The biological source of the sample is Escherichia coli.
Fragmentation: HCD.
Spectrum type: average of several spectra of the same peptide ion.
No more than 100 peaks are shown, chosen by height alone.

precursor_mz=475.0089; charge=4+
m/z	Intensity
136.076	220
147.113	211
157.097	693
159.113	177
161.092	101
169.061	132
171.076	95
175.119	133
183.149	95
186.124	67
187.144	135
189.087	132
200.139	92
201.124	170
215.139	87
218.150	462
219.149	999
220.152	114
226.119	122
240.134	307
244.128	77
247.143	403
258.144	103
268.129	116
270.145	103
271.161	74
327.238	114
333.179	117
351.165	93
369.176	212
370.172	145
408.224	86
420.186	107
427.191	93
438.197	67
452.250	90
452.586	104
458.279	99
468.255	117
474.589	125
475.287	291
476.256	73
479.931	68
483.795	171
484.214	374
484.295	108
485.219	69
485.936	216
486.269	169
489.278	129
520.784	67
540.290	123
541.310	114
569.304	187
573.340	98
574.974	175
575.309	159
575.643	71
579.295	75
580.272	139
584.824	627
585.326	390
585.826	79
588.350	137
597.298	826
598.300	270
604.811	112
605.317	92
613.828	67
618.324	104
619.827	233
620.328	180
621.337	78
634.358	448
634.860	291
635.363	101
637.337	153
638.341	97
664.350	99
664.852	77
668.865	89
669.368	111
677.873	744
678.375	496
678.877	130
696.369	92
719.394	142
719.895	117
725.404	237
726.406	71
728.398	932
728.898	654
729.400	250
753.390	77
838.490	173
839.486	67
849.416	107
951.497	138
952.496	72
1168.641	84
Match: GVEGVTSVSDKLHVRDAK, probability 99%
Monoisotopic mass: 1896.0065 Da | Explained intensity: 52% | Bonds covered: 14 of 17 | Protein: Osmotically-inducible protein Y (osmY, P0AFH8) | Protein positions: 108-125 | Residues the ladder does not order: G1-V2, E3-V5
Explained peaks:
y1+	147.113
b2+	157.097
internal-TS-CO	161.092
internal-TS-H2O	171.076
internal-TS	189.087
y2-H2O+	200.139
y2-NH3+	201.124
y2+	218.150
internal-DK	244.128
a3+	258.144
b3-H2O+	268.129
y3+	333.179
y12+++	452.250
y12+++ 13C	452.586
y8++	483.795
y8++ 13C	484.295
y13+++	485.936
y13+++ 13C	486.269
y4+	489.278
y9++	541.310
y10++	584.824
y10++ 13C	585.326
y10++ 13C2	585.826
y5+	588.350
y11++	634.358
y11++ 13C	634.860
y11++ 13C2	635.363
y12-H2O++	668.865
y12-NH3++	669.368
y12++	677.873
y12++ 13C	678.375
y12++ 13C2	678.877
b14-NH3++	696.369
y13-H2O++	719.394
y13-H2O++ 13C	719.895
y6+	725.404
y6+ 13C	726.406
y13++	728.398
y13++ 13C	728.898
y13++ 13C2	729.400
y7+	838.490
y7+ 13C	839.486
y10+	1168.641